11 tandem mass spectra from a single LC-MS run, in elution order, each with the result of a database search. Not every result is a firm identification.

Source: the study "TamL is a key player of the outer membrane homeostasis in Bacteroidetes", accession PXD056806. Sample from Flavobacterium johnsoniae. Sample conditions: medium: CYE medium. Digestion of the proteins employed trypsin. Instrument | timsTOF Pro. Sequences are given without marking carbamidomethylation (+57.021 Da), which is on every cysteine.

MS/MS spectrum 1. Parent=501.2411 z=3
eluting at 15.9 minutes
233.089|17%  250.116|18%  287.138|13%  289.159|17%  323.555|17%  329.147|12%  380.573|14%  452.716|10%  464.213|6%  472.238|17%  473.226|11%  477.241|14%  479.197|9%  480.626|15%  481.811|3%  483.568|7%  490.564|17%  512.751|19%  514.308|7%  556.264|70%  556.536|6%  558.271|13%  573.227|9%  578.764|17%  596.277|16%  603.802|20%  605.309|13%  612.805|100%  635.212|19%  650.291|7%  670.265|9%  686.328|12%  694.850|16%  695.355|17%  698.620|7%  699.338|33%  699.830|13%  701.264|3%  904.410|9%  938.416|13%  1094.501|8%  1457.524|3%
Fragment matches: 289.159 y2, 477.241 y4, 512.751 y8++, 556.264 y9++, 612.805 y10++, 603.802 y10-H2O++, 1094.501 b9-H2O, 250.116 a2
Proposed sequence: NYLSNRNYSTNR (fairly confident, 90%)
Modified residues: none | Elemental formula: C62H96N22O22 | Matched intensity: 40% | Neutral mass: 1500.701 Da | Stretches of unproven order: N1-Y2, N5-Y8, S9-T10, N11-R12

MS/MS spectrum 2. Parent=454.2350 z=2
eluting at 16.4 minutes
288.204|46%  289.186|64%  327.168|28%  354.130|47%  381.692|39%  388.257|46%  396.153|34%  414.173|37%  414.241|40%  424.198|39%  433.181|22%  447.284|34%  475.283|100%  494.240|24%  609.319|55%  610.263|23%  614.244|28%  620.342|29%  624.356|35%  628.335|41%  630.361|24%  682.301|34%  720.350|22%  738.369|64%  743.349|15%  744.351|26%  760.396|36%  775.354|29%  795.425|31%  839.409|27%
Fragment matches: 289.186 y3, 388.257 y4, 475.283 y5, 433.181 b4, 743.349 b8-H2O
Proposed sequence: NGNFSVAAK (fairly confident, 90%)
Modified residues: none | Elemental formula: C39H62N12O13 | Matched intensity: 22% | Neutral mass: 906.455 Da | Stretches of unproven order: N1-F4, A7-K9

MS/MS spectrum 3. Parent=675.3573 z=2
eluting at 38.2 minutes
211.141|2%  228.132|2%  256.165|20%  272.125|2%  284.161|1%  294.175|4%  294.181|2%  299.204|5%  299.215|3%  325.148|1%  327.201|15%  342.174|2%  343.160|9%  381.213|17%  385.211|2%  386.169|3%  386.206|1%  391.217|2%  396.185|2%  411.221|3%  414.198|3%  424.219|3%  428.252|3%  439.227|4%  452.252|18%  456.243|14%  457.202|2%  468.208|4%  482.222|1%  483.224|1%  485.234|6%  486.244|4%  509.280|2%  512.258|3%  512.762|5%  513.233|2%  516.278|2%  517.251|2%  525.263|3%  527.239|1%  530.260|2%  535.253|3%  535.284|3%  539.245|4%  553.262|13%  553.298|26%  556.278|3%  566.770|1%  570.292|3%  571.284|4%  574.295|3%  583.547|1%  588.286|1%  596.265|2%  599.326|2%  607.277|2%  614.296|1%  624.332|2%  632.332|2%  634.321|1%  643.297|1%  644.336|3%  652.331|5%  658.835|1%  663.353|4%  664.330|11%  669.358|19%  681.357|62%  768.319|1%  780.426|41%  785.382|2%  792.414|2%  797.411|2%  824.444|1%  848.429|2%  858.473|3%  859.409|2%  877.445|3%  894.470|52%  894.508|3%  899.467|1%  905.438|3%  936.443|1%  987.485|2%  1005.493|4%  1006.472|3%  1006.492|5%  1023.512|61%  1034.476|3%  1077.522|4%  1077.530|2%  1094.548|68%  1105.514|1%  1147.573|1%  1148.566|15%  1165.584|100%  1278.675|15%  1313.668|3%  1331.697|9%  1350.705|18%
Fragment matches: 294.181 y2, 381.213 y3, 452.252 y4, 553.298 y5, 681.357 y6, 780.426 y7, 894.470 y8, 1023.512 y9, 512.258 y9++, 1094.548 y10, 1165.584 y11, 1278.675 y12, 256.165 b3, 327.201 b4, 456.243 b5, 570.292 b6, 669.358 b7, 797.411 b8, 535.284 y5-H2O, 663.353 y6-H2O, 664.330 y6-NH3, 877.445 y8-NH3, 439.227 y8-NH3++, 1005.493 y9-H2O, 1006.492 y9-NH3, 1077.522 y10-NH3, 1147.573 y11-H2O, 1148.566 y11-NH3, 574.295 y11-H2O++, 553.262 b6-NH3, 652.331 b7-NH3, 428.252 a5, 228.132 int VQ, 272.125 int AAE, 325.148 int ENV-H2O, 343.160 int ENV, 385.211 int IAAE, 386.169 int AAEN, 414.198 int AENV
Proposed sequence: AIAAENVQTASFK (confident, 99%)
Modified residues: none | Elemental formula: C59H96N16O20 | Matched intensity: 80% | Neutral mass: 1348.700 Da | Stretches of unproven order: F12-K13

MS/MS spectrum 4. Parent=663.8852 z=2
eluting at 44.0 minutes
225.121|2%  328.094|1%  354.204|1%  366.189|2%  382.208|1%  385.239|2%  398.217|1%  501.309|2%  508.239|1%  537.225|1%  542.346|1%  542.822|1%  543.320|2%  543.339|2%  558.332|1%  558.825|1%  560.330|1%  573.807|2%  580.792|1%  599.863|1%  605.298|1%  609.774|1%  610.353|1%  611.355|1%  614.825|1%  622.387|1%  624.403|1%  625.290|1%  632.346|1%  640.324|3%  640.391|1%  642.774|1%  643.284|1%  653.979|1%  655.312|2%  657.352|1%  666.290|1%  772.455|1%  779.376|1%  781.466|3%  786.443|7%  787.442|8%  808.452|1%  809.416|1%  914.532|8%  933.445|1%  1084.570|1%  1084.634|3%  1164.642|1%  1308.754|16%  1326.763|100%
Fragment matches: 501.309 y5, 558.332 y6, 786.443 y8, 914.532 y9, 1084.634 y11, 542.822 y11++, 640.391 b6, 225.121 b2-H2O, 622.387 b6-H2O, 808.452 b8-H2O, 1326.763 prec, 543.320 y11++ isotope
Proposed sequence: ELGLKVEGPVSAK (fairly confident, 90%)
Modified residues: none | Elemental formula: C59H103N15O19 | Matched intensity: 64% | Neutral mass: 1325.756 Da | Stretches of unproven order: E1-L2, G3-L4, P9-K13

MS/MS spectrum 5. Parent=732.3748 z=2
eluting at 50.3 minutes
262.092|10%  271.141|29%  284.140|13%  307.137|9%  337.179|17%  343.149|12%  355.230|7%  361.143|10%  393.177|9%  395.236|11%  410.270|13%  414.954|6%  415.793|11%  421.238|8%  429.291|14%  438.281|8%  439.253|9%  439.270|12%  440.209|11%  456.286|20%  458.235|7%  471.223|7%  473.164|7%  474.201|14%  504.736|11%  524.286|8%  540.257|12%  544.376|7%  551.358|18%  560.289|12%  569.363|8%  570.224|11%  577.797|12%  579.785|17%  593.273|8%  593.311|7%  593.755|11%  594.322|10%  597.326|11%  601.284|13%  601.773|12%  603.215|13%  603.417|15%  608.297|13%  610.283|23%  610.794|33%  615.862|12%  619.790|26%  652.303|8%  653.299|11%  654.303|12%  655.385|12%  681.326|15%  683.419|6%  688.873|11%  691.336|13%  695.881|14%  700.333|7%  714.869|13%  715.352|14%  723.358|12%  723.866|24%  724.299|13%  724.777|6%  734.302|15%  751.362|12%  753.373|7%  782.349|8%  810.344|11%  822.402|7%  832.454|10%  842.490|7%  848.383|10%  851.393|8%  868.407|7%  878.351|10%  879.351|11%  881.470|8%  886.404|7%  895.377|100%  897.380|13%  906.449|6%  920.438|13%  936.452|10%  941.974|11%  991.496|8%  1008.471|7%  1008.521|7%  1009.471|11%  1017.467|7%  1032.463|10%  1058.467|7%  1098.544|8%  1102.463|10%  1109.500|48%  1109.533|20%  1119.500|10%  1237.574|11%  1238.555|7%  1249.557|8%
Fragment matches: 652.303 y5, 895.377 y7, 1008.471 y8, 504.736 y8++, 1109.500 y9, 1237.574 y10, 355.230 b3, 456.286 b4, 569.363 b5, 683.419 b6, 878.351 y7-NH3, 610.283 y10-H2O++, 439.253 b4-NH3, 551.358 b5-H2O, 723.358 prec-H2O++, 723.866 prec-NH3++, 471.223 int INEN, 473.164 int NEND, 879.351 y7-NH3 isotope
Proposed sequence: ILQTINENDFEK (confident, 99%)
Modified residues: none | Elemental formula: C64H102N16O23 | Matched intensity: 28% | Neutral mass: 1462.735 Da | Stretches of unproven order: N8-K12

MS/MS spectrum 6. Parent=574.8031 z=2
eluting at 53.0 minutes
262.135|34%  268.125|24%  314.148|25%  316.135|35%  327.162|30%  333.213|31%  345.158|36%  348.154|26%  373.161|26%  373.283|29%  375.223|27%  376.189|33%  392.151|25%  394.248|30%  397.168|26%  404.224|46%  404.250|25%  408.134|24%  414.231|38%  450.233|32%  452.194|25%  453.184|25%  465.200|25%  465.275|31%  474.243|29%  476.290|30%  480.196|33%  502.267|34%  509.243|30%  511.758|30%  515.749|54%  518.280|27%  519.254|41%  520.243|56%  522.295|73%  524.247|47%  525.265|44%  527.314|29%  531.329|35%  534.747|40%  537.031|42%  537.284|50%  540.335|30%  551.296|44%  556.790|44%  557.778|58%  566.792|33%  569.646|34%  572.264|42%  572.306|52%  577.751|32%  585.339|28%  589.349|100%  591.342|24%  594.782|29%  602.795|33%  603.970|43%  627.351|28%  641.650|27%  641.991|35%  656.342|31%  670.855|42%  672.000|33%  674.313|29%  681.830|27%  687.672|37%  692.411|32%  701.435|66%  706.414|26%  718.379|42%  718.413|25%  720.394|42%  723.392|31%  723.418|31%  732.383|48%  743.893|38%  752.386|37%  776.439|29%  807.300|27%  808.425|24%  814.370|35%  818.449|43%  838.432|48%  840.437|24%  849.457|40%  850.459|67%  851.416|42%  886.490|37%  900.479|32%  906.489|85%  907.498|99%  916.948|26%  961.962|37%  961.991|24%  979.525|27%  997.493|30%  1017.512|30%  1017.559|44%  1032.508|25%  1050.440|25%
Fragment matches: 262.135 y2, 375.223 y3, 522.295 y4, 706.414 y6, 906.489 y8, 314.148 b3, 1017.512 y9-NH3, 907.498 y8 isotope
Proposed sequence: NQAEALFLDK (fairly confident, 90%)
Modified residues: none | Elemental formula: C51H81N13O17 | Matched intensity: 11% | Neutral mass: 1147.592 Da | Stretches of unproven order: N1-Q2, A5-L6, D9-K10

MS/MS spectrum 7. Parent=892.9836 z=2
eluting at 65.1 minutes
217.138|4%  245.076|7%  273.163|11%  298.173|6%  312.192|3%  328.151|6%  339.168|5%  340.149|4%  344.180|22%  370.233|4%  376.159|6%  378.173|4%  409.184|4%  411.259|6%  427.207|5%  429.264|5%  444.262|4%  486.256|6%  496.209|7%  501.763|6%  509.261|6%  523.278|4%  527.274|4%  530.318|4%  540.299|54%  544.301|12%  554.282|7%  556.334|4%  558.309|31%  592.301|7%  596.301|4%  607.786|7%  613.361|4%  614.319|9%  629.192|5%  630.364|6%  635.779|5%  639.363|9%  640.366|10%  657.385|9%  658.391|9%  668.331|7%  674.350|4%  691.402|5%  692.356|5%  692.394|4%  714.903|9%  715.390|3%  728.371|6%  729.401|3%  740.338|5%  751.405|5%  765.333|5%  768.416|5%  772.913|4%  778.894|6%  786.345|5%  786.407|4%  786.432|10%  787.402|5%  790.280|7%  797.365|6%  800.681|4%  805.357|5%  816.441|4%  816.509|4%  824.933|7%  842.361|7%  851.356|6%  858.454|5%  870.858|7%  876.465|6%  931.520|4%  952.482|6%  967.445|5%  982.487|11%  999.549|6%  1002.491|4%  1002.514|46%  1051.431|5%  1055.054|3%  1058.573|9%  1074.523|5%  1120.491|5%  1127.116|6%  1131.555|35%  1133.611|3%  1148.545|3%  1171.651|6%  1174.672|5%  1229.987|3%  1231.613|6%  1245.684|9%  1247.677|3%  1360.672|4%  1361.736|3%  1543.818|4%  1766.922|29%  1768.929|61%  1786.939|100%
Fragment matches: 540.299 y5, 816.441 y7, 1058.573 y9, 1171.651 y10, 714.903 y12++, 1543.818 y13, 614.319 b5, 1245.684 b10, 339.168 b3-H2O, 340.149 b3-NH3, 596.301 b5-H2O
Proposed sequence: QLDEKLEIYIPNGPR (fairly confident, 90%)
Modified residues: none | Elemental formula: C80H129N21O25 | Matched intensity: 13% | Neutral mass: 1783.953 Da | Stretches of unproven order: Q1-L2, E4-K5, E7-I8, Y9-I10, P11-R15

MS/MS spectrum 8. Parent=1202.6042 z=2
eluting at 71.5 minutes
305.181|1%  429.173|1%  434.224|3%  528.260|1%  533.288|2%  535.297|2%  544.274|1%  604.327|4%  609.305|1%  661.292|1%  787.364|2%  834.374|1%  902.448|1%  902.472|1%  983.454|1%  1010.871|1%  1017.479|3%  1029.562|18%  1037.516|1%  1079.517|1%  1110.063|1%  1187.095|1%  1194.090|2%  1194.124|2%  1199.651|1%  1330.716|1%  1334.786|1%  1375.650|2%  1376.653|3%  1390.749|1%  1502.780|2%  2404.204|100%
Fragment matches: 305.181 y3, 434.224 y4, 533.288 y5, 604.327 y6, 1029.562 y11, 1199.651 y13, 1330.716 y14, 1502.780 y16, 1037.516 y22++, 544.274 b6, 902.448 b10, 1017.479 b11, 1375.650 b15, 1194.090 prec-NH3++, 2404.204 prec, 1376.653 b15 isotope
Proposed sequence: SVSGNVTSAVDGMGIPGATVAVEGTK (fairly confident, 90%)
Modified residues: none | Elemental formula: C100H170N28O38S | Matched intensity: 88% | Neutral mass: 2403.194 Da | Stretches of unproven order: S1-G4, N5-V6, T7-V10, G14-I15, P16-V20, G24-K26

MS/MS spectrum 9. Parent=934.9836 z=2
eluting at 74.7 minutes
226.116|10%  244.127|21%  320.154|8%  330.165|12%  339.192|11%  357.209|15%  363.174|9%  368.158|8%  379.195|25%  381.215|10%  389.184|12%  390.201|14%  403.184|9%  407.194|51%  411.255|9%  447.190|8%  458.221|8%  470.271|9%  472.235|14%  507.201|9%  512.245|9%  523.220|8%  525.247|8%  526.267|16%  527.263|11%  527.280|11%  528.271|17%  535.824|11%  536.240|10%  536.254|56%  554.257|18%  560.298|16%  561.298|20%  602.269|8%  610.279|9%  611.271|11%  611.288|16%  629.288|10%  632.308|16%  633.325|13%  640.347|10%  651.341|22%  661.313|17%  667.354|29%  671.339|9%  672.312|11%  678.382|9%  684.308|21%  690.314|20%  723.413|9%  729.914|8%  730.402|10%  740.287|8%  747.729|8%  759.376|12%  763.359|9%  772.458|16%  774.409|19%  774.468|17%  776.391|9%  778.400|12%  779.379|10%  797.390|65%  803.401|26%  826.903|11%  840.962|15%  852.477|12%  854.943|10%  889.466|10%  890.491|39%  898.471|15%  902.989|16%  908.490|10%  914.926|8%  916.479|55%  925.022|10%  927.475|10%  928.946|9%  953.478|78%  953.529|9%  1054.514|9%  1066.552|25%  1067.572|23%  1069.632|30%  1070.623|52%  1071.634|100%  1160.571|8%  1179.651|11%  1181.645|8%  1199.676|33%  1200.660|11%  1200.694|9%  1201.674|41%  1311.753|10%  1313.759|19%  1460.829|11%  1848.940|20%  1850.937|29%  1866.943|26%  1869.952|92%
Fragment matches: 381.215 y3, 953.478 y9, 1066.552 y10, 1179.651 y11, 244.127 b3, 357.209 b4, 472.235 b5, 690.314 b7, 803.401 b8, 916.479 b9, 1160.571 b11, 854.943 y16-H2O++, 226.116 b3-H2O, 672.312 b7-H2O, 898.471 b9-H2O
Proposed sequence: AATIDM[Oxidation]AIIPM[Oxidation]LAGSSFK (fairly confident, 90%)
Modified residues: oxidation on M6 and oxidation on M11 | Elemental formula: C82H137N19O26S2 | Matched intensity: 18% | Neutral mass: 1867.953 Da | Stretches of unproven order: A1-T3, M6-A7, P10-M11, L12-S15, S16-K18

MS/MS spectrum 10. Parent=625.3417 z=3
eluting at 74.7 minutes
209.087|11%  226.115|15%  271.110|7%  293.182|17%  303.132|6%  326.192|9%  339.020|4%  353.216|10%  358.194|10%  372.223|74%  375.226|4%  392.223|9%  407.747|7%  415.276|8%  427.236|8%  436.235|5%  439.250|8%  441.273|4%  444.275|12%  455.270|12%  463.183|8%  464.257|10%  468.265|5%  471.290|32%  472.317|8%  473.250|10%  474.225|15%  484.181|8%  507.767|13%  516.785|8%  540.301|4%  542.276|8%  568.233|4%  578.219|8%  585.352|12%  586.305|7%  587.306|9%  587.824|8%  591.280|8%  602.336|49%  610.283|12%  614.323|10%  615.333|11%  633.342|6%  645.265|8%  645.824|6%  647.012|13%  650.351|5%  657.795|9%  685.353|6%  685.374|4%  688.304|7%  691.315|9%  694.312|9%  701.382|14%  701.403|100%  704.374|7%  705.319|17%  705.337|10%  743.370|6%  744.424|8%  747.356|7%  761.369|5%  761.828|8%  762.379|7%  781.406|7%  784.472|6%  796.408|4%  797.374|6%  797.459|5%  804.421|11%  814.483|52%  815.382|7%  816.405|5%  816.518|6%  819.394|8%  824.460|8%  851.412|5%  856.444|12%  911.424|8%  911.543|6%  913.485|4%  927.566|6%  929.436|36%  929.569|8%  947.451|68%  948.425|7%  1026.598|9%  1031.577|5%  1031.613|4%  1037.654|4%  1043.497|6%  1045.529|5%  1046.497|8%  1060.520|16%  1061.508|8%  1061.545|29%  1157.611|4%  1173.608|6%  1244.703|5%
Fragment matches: 372.223 y3, 471.290 y4, 602.336 y5, 701.403 y6, 814.483 y7, 407.747 y7++, 927.566 y8, 761.369 b6, 947.451 b8, 474.225 b8++, 1060.520 b9, 1173.608 b10, 587.306 b10++, 797.459 y7-NH3, 353.216 b3-H2O, 614.323 b5-H2O, 743.370 b6-H2O, 815.382 b7-NH3, 929.436 b8-H2O, 1043.497 b9-NH3, 427.236 int VMVP, 463.183 int FEAD
Proposed sequence: EIKNFEADILVMVPQK (fairly confident, 90%)
Modified residues: none | Elemental formula: C85H140N20O25S | Matched intensity: 46% | Neutral mass: 1873.003 Da | Stretches of unproven order: E1-E6, A7-D8, P14-K16

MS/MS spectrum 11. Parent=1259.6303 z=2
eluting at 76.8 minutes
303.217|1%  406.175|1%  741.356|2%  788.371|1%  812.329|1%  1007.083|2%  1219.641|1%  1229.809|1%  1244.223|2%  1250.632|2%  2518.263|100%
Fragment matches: 303.217 y2, 406.175 b3-H2O, 812.329 b6-NH3, 1250.632 prec-H2O++, 2518.263 prec
Proposed sequence: FFEYNQATVLSAVDGFTEPVKR (tentative, 60%)
Neutral mass: 2517.246 Da